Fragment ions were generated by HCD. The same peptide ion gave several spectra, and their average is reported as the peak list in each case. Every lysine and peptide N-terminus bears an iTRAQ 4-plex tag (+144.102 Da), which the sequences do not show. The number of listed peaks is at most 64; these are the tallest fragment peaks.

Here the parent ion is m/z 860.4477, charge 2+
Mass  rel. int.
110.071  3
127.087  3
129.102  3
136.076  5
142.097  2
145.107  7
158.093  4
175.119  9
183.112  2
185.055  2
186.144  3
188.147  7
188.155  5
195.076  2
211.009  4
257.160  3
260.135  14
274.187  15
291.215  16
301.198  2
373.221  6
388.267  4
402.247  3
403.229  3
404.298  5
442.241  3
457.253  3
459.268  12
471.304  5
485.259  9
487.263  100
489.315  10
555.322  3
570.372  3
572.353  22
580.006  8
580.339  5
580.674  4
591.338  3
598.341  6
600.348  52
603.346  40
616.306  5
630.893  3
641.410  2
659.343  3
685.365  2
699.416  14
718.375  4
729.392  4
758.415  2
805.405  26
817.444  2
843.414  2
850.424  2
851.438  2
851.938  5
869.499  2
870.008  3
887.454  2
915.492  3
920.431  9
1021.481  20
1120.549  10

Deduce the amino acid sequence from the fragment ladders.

Precursor m/z 860.4477, charge 2+, neutral mass 1718.881 Da.

y ladder from the C-terminus, baseline water + proton = 19.018:
y1 175.119: +156.101 = R
y2 274.187: +99.068 = V
y3 403.229: +129.042 = E
y5 603.346: +200.117 = possibly L/I + S, or T + V
y6 718.375: +115.029 = D
y7 805.405: +87.030 = S
y8 920.431: +115.026 = D
y9 1021.481: +101.050 = T
y10 1120.549: +99.068 = V
From the last y ion to the intact peptide (MH+): 599.34 = an unresolved gap

b series, reading in from the N-terminus, initial value a proton (1.007):
b1 260.135: +259.128 = D with the terminal +144.10
b2 373.221: +113.086 = L/I
b3 487.263: +114.042 = N
b4 600.348: +113.085 = L/I
b5 699.416: +99.068 = V
b7 915.492: +216.076 = possibly C + L/I, or D + T, or E + S

That gives DLNLVTDSD{200.117}EVR; these steps do not settle the rest. L = Leu or Ile.

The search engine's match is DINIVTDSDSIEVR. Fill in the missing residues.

200.117: SI, 200.116 by calculation
The whole peptide comes to 1718.881 Da, against 1718.881 measured.

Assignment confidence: high
Identified fragments:
487.263 → b3
600.348 → b4
603.346 → y5
805.405 → y7
572.353 → a4
1021.481 → y9
274.187 → y2
699.416 → b5
260.135 → b1
459.268 → a3
1120.549 → y10
175.119 → y1
920.431 → y8
145.107 → cleaved tag
373.221 → b2
851.938 → precursor-NH3^2
158.093 → y1-NH3
718.375 → y6
403.229 → y3
915.492 → b7
257.160 → y2-NH3
851.438 → precursor-H2O^2